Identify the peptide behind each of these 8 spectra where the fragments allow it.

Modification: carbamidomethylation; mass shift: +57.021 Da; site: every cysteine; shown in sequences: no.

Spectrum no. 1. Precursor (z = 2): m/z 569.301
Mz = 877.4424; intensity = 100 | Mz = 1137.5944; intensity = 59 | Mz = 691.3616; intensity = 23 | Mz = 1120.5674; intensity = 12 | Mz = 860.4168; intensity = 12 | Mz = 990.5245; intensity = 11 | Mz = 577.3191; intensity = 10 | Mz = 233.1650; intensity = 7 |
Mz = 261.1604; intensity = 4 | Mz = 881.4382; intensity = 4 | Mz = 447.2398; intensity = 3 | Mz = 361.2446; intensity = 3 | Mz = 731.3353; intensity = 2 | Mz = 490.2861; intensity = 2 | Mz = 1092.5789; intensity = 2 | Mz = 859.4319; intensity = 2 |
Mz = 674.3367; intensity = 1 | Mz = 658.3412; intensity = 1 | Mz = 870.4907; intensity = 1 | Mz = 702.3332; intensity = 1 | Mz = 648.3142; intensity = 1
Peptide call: FIWNSEK[+86.0368]K (0.90)
Protein match: Sodium/potassium-transporting ATPase subunit beta-1 (Atp1b1, P14094)
Order not fixed by the main ion series: K7-K8
Explained peaks:
877.4424 → y6
1137.5944 → prec
691.3616 → y5
860.4168 → y6-NH3
990.5245 → y7
577.3191 → y4
233.1650 → a2
261.1604 → b2
447.2398 → b3
361.2446 → y2
490.2861 → y3
859.4319 → y6-H2O
674.3367 → y5-NH3
648.3142 → b5

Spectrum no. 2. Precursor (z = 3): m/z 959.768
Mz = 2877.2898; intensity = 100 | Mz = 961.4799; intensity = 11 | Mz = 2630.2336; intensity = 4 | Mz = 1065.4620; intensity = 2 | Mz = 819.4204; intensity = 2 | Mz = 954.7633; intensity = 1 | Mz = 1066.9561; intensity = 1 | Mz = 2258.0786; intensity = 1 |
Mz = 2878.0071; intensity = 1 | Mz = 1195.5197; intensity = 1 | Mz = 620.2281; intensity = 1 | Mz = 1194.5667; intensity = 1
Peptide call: SCSGVEFSTSGHAYTDTGK[+86.0368]ASGNLETK (0.25); else none of these (0.75)
Explained peaks:
2877.2898 → prec
2630.2336 → y25
1065.4620 → b20++
819.4204 → y8
2258.0786 → y21
620.2281 → b6

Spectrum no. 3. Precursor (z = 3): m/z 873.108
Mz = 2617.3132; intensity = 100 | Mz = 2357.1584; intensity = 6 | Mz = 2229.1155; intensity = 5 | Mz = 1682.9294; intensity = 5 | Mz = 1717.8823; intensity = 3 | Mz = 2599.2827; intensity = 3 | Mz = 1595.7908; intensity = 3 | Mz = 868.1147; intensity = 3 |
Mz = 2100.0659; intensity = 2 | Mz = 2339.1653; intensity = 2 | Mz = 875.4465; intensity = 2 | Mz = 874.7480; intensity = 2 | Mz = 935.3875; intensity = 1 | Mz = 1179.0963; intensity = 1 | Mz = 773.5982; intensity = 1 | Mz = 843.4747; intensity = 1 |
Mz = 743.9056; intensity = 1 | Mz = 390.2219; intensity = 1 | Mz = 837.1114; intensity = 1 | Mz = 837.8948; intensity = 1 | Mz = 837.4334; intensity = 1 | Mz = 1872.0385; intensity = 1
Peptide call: LFQEDNGMPVHLK[+86.0368]GGASDALLYR (0.35); else none of these (0.65)
Explained peaks:
2617.3132 → prec
2357.1584 → y21
2229.1155 → y20
1682.9294 → y15
1595.7908 → b13
2100.0659 → y19
2339.1653 → y21-H2O
935.3875 → b8
1179.0963 → y21++
743.9056 → y13++
837.4334 → y7

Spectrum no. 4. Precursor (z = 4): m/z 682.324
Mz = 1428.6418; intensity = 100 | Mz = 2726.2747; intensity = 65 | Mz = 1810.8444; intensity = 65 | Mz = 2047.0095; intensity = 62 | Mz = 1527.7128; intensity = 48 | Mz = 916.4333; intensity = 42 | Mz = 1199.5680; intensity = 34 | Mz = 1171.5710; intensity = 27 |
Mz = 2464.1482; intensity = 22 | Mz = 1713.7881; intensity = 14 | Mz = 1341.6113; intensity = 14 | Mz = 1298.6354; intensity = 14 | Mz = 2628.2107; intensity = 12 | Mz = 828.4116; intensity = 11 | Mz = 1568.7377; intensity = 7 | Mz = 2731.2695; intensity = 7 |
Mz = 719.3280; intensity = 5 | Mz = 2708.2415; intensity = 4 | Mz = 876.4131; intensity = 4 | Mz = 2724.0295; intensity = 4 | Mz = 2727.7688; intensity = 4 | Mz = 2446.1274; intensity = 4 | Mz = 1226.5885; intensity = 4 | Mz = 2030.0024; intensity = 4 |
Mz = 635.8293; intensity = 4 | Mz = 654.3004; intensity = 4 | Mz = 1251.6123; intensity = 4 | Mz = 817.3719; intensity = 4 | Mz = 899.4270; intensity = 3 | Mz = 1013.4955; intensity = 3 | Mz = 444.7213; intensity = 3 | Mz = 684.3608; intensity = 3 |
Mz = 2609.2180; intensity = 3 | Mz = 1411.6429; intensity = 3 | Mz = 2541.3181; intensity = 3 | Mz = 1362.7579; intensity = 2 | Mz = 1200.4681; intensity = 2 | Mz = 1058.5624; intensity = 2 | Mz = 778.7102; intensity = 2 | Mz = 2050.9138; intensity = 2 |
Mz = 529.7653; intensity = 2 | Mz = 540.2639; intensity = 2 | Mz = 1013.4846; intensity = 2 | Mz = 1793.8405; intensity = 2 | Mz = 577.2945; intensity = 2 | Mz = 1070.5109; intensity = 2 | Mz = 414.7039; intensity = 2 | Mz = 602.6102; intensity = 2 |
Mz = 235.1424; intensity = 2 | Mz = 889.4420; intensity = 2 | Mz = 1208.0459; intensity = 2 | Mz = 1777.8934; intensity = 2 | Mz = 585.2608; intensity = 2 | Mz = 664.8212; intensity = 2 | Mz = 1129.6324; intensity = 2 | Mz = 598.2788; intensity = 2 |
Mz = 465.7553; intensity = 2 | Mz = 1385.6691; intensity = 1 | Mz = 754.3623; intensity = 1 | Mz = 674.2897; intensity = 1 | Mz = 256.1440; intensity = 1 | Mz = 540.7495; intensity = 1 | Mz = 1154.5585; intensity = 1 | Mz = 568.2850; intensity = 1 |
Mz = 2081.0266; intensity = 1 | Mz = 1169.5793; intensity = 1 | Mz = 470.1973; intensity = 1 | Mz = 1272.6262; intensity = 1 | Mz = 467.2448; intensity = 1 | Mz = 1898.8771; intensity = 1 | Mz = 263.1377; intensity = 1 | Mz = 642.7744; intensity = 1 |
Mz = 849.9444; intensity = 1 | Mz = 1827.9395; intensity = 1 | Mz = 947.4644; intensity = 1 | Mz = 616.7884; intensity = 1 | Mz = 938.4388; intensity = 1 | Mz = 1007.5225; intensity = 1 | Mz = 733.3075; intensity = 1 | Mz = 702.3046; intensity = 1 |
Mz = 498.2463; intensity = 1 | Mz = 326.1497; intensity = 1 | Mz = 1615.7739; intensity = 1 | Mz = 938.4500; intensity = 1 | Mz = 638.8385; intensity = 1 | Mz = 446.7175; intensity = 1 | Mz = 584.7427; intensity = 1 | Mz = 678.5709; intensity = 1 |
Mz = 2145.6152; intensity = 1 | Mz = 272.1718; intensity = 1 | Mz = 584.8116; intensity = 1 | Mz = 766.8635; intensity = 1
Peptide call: VYMGHGGK[+86.0368]PWVSDFNHPHYQAGR (0.90)
Protein match: Cytosolic non-specific dipeptidase (Cndp2, Q9D1A2)
Order not fixed by the main ion series: M3-G7, N15-H16, P17-R23
Explained peaks:
1428.6418 → y12
2726.2747 → prec
1810.8444 → y15
1527.7128 → y13
916.4333 → b8
1199.5680 → b10
1171.5710 → a10
2464.1482 → y21
1713.7881 → y14
1341.6113 → y11
1298.6354 → b11
828.4116 → y7
876.4131 → y22+++
2446.1274 → y21-H2O
1226.5885 → y10
654.3004 → internal-PHYQAG
540.2639 → y9++
1013.4846 → b9
235.1424 → a2
1385.6691 → b12
1898.8771 → b16
263.1377 → b2
616.7884 → y21++++
702.3046 → b7
498.2463 → b9-H2O++

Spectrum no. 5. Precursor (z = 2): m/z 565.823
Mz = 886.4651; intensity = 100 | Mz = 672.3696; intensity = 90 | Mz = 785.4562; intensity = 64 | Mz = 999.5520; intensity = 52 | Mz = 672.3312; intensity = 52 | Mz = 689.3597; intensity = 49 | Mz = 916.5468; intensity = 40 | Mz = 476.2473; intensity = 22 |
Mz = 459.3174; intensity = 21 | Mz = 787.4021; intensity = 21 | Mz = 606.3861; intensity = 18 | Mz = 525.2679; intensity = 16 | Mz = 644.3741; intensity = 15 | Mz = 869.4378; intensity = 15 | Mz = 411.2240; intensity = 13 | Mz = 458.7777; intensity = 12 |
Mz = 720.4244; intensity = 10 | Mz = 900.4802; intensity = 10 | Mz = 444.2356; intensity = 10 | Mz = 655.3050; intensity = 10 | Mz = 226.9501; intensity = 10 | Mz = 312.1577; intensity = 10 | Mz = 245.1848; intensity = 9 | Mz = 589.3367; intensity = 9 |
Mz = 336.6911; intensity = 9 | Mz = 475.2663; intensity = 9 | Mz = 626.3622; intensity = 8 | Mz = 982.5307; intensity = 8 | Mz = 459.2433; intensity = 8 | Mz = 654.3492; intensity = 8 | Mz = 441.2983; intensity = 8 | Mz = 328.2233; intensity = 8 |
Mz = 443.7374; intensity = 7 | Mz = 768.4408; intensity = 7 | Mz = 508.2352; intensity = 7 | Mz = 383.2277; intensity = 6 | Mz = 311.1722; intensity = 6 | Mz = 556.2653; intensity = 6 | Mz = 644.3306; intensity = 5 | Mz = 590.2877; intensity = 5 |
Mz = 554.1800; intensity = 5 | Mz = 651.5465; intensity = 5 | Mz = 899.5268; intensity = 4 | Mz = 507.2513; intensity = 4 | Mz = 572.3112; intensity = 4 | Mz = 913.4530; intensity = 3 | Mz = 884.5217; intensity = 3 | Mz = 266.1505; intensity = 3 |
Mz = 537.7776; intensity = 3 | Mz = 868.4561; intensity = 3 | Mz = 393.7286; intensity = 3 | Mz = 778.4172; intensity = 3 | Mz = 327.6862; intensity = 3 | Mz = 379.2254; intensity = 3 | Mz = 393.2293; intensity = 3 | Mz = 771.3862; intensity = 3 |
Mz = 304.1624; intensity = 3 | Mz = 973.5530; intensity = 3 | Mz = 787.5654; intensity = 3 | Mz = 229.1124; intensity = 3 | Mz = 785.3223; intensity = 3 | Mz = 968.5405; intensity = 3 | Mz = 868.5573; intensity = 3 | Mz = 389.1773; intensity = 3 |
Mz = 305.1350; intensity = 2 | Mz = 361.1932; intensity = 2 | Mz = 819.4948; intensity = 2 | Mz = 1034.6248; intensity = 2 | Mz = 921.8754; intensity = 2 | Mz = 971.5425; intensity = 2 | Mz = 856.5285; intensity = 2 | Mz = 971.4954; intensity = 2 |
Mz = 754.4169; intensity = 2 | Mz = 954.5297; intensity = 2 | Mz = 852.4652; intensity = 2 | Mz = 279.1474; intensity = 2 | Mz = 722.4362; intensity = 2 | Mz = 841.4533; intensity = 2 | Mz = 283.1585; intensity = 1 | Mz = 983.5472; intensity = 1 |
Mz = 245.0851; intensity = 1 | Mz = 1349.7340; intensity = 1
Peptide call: VDPVNFK[+86.0368]LL (0.90)
Specificity: one end was not made by the enzyme
Order not fixed by the main ion series: V1-D2
Explained peaks:
886.4651 → b7
672.3696 → internal-PVNFK[+86.0368]
785.4562 → internal-PVNFK[+86.0368]L
999.5520 → b8
672.3312 → b6
916.5468 → y7
476.2473 → internal-NFK[+86.0368]
459.3174 → y3
606.3861 → y4
525.2679 → b5
869.4378 → b7-NH3
411.2240 → b4
458.7777 → y7++
720.4244 → y5
655.3050 → b6-NH3
312.1577 → b3
245.1848 → y2
589.3367 → internal-NFK[+86.0368]L
982.5307 → b8-NH3
328.2233 → internal-K[+86.0368]L
443.7374 → b7++
508.2352 → b5-NH3
383.2277 → a4
311.1722 → internal-PVN
899.5268 → y7-NH3
507.2513 → b5-H2O
868.4561 → b7-H2O
819.4948 → y6

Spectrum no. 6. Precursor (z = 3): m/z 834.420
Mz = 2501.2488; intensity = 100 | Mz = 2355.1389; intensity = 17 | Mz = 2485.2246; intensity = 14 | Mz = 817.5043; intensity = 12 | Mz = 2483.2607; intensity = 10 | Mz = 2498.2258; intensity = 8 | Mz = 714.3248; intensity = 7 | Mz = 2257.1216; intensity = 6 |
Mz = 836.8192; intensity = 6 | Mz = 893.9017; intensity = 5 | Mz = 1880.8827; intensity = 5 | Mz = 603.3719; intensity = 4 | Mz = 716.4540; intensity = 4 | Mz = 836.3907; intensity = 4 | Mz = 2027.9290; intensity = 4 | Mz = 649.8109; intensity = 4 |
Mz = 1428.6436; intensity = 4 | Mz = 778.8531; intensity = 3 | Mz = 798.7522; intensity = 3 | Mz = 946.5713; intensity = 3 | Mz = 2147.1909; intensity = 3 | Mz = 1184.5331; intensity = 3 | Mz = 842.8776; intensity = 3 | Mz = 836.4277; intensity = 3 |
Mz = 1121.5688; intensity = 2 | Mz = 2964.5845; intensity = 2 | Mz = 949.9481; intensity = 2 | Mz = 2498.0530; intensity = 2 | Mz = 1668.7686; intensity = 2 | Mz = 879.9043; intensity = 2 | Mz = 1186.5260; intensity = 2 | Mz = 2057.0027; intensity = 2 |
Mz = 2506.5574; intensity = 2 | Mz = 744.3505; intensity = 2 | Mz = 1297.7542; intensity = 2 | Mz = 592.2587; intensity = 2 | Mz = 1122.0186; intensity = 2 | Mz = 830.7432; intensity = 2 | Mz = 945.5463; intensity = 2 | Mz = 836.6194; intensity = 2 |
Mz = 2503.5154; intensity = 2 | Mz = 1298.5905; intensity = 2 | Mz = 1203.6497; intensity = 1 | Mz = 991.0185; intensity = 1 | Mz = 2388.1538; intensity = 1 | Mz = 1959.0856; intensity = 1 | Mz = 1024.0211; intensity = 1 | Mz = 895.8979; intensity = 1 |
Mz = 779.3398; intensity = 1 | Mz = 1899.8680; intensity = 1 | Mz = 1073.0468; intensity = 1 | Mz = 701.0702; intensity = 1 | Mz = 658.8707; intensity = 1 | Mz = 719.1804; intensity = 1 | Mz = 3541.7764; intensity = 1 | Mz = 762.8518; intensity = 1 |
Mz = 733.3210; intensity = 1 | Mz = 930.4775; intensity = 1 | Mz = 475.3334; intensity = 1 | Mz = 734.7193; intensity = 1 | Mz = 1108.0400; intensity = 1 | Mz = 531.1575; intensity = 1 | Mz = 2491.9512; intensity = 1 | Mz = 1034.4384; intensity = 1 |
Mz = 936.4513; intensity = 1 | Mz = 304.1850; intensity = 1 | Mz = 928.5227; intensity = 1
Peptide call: IMGSQSHLSDEIEEQTLEK[+86.0368]IK (0.85); else IMGSQSHLSDEIEEQTLEKIK[+86.0368] (0.05)
Localization is not certain.
Protein match: V-type proton ATPase subunit G 3 (Atp6v1g3, Q8BMC1)
Order not fixed by the main ion series: G3-E11, K19-I20
Explained peaks, assuming the first:
2501.2488 → prec
2355.1389 → b20
817.5043 → y6
714.3248 → b13++
2257.1216 → y19
1880.8827 → b17-H2O
603.3719 → y4
716.4540 → y5
2027.9290 → b18
649.8109 → b12++
778.8531 → b14++
842.8776 → b15++
949.9481 → b17++
1298.5905 → b12
1203.6497 → y9
2388.1538 → y20
658.8707 → y10++
928.5227 → y7-NH3

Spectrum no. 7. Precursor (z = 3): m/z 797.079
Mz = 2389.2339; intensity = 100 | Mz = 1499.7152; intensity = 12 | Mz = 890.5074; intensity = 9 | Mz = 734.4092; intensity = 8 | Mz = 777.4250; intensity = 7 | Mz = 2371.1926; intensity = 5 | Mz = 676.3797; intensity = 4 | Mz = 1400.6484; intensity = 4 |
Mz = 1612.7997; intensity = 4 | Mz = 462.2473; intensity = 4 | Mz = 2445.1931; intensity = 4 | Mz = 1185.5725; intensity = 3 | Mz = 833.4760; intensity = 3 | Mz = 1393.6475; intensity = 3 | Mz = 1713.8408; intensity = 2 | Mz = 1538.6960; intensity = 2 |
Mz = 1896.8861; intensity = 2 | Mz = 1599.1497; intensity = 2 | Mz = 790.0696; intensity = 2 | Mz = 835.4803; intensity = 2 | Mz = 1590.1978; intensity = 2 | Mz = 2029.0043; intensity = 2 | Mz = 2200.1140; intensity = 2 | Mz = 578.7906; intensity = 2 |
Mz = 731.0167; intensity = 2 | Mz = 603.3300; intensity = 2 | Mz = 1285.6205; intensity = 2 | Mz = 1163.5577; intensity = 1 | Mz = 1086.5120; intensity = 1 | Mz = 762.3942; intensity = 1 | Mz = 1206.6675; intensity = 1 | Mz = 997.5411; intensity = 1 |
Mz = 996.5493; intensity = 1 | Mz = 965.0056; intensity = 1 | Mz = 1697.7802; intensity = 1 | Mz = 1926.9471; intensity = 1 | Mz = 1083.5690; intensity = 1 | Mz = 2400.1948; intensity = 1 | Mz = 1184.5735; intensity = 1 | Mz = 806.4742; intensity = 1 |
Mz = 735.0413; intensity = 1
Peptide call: LQDQHVSYGGVTDVITK[+86.0368]TWR (0.40); else none of these (0.60)
Explained peaks:
2389.2339 → prec
1499.7152 → b14
890.5074 → y6
777.4250 → y5
676.3797 → y4
1400.6484 → b13
1612.7997 → b15
462.2473 → y3
1713.8408 → b16
603.3300 → y9++
1285.6205 → b12
1184.5735 → b11

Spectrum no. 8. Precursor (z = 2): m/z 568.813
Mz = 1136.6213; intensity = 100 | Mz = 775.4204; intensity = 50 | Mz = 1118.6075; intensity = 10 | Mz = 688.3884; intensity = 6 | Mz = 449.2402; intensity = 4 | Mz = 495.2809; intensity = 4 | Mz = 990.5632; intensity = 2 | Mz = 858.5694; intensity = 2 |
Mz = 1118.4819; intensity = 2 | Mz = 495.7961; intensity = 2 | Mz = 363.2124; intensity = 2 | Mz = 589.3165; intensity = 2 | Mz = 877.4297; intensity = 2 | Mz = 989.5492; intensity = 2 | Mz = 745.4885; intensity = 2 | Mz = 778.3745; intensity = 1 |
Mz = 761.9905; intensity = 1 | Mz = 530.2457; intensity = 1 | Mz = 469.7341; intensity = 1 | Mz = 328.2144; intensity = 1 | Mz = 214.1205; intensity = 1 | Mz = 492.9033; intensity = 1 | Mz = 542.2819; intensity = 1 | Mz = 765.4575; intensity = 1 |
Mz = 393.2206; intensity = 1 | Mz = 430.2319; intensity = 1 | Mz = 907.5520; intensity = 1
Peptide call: FK[+86.0368]SVDDVIK (0.90)
Protein match: Aldehyde dehydrogenase 1A1 (Aldh1a1, P24549)
Order not fixed by the main ion series: D5-V7, I8-K9
Explained peaks:
1136.6213 → prec
775.4204 → y7
688.3884 → y6
449.2402 → b3
495.2809 → y8++
589.3165 → y5
877.4297 → b7
989.5492 → y8

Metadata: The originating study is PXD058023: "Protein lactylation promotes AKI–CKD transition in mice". The biological material was derived from Mus musculus. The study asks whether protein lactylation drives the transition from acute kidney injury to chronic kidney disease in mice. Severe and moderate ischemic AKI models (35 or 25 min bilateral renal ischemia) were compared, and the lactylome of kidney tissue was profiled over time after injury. Cleavage enzyme: trypsin. Analysis was carried out on timsTOF Pro. The software merged each recognised isotope cluster into one peak at charge 1.